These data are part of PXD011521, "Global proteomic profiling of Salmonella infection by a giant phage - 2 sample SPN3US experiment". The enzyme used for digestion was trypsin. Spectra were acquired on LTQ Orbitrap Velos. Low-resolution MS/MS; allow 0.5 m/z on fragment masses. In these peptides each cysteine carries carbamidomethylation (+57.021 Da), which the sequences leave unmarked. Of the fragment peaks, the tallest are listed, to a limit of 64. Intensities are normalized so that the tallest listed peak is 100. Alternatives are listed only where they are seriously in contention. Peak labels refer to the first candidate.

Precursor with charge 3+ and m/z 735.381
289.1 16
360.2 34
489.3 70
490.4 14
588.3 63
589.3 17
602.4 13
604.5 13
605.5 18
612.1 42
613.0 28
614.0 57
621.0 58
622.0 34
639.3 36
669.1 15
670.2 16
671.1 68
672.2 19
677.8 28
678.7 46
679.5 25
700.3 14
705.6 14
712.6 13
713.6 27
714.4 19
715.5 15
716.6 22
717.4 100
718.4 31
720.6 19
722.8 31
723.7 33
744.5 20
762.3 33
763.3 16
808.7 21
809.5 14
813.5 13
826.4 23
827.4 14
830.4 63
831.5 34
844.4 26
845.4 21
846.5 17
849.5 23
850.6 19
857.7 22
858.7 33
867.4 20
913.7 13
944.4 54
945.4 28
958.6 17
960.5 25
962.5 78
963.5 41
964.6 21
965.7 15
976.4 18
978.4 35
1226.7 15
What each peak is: nothing assigned
Candidate peptides: none found
Precursor neutral mass: 2203.121 Da